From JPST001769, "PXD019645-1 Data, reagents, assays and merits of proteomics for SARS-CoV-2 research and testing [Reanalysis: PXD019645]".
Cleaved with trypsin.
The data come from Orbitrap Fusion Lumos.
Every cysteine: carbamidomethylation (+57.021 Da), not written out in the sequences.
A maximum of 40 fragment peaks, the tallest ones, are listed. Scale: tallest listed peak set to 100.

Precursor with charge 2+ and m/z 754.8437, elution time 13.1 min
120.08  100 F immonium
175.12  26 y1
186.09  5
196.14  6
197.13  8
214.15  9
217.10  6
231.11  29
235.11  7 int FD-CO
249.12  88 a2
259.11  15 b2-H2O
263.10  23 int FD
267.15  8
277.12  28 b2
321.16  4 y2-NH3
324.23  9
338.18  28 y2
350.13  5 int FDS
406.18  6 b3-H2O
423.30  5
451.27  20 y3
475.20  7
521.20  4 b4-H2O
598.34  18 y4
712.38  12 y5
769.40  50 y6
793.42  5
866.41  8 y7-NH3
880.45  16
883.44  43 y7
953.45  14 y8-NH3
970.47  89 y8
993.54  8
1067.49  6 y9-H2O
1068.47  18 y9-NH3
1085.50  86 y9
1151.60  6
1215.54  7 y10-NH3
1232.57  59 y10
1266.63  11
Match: EFFDSNGNFLYR (almost certain)
PTMs: none
Chemical formula: C70H93N17O21
Theoretical neutral mass: 1507.6732 Da
Backbone bonds with an ion: 10 of 11
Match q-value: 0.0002
Observed mass: 1507.673 Da
Stretches of unproven order: E1-F2